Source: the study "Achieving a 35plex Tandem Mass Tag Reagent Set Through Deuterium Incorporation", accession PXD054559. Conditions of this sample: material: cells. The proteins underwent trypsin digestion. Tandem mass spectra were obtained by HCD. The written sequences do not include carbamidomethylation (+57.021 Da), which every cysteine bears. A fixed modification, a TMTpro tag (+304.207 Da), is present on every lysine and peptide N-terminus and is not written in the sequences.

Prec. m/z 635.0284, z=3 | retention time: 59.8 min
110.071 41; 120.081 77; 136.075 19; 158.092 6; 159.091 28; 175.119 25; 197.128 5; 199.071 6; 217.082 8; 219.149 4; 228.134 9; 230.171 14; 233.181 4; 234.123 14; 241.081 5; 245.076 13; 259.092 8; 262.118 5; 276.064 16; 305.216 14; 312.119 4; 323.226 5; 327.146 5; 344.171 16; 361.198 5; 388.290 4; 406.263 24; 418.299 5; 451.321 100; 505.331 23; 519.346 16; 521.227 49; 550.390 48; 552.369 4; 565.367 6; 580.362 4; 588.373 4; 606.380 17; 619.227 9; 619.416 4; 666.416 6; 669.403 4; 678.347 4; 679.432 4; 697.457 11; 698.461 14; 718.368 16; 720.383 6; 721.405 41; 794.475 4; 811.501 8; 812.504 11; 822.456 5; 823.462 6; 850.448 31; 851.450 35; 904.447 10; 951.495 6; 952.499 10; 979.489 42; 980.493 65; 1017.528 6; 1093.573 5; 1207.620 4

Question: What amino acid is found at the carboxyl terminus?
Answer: Lysine (K).

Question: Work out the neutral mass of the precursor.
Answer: 1902.063 Da; that is (m/z − 1.00728) times 3.

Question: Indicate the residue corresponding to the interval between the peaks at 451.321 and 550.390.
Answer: Difference 99.069, in line with valine (V) (residue mass 99.068).

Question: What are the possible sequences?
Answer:
1. TVTDEEINFVK: 99%

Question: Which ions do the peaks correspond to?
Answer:
| m/z | ion |
|---|---|
| 451.321 | y1 |
| 550.390 | y2 |
| 697.457 | y3 |
| 811.501 | y4 |
| 406.263 | b1 |
| 505.331 | b2 |
| 606.380 | b3 |
| 721.405 | b4 |
| 850.448 | b5 |
| 979.489 | b6 |
| 794.475 | y4-NH3 |
| 588.373 | b3-H2O |
| 822.456 | a5 |
| 951.495 | a6 |
| 199.071 | int(TD-H2O) |
| 217.082 | int(TD) |
| 228.134 | int(IN) |
| 234.123 | int(NF-CO) |
| 241.081 | int(EE-H2O) |
| 245.076 | int(DE) |
| 259.092 | int(EE) |
| 262.118 | int(NF) |
| 120.081 | imm F |
| 305.216 | intact tag |

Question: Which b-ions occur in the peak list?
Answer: b1, b2, b3, b4, b5 and b6.

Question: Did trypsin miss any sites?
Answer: None were missed.

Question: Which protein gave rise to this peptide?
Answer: Ubiquitin carboxyl-terminal hydrolase 28 (USP28, Q96RU2), residues 532 to 542.

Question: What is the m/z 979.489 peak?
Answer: The ion observed at m/z 979.489 is b6. It represents the first 6 residues (TVTDEE), charge 1+.